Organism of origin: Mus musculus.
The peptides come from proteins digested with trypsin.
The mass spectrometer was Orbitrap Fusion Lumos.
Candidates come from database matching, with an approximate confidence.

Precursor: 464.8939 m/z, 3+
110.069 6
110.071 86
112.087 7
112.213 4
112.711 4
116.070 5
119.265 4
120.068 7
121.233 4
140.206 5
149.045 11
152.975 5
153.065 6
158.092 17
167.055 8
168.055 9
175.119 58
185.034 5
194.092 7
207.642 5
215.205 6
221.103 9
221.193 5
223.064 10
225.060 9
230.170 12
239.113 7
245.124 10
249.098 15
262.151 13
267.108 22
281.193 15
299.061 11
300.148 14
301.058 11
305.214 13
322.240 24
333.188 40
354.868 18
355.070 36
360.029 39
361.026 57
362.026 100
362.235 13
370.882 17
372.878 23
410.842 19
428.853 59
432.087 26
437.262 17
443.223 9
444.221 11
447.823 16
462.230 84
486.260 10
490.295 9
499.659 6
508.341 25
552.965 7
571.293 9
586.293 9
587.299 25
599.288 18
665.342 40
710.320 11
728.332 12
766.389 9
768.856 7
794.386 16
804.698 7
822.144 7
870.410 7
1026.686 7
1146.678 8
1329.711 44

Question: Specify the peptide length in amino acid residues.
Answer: The peptide is 10 residues long.

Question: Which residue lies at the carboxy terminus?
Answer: Arginine, symbol R.

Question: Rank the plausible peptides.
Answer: [TMTpro]-GTSDEHEASR (99%)

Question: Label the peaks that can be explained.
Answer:
110.071,imm H
112.087,imm R-NH3
158.092,y1-NH3+
175.119,y1+
245.124,y2-NH3+
262.151,y2+
300.148,y5++
305.214,cleaved tag
333.188,y3+
362.235,b1+
444.221,y4-H2O+
462.230,y4+
599.288,y5+
665.342,b4+
710.320,y6-H2O+
728.332,y6+
766.389,a5+
794.386,b5+

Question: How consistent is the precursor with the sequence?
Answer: The mass error is -0.2 ppm, as the calculated m/z is 464.8940.

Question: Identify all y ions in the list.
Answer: y1, y2, y3, y4, y5 and y6.